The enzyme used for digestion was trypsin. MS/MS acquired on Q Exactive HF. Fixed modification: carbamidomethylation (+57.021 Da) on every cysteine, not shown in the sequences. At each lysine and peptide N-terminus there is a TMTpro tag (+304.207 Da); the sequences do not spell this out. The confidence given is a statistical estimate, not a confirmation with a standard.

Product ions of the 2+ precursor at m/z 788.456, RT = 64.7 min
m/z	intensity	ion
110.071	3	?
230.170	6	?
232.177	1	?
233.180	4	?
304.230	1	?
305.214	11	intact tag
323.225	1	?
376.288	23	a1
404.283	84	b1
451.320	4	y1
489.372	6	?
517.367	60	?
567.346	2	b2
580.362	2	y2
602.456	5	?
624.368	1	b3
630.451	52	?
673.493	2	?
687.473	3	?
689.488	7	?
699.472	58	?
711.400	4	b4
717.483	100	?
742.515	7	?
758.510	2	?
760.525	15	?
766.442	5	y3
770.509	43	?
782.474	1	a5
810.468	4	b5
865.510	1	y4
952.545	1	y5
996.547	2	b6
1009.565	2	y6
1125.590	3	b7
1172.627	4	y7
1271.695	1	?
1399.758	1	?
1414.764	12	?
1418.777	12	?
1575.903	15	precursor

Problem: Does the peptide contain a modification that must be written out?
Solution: Negative.

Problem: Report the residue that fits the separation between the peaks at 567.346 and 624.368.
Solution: Measured gap 57.022 versus residue mass 57.021: a match to glycine (G).

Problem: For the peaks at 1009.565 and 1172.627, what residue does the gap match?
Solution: The step is 163.062; tyrosine (Y) has residue mass 163.063 and matches it.

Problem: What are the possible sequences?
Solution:
1. VYGSVWEK	99%

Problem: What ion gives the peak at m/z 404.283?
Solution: mz=404.283; ion=b1; description=the first residue (V), charge 1+

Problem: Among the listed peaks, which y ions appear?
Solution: y1, y2, y3, y4, y5, y6 and y7.

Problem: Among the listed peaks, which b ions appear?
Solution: b1, b2, b3, b4, b5, b6 and b7.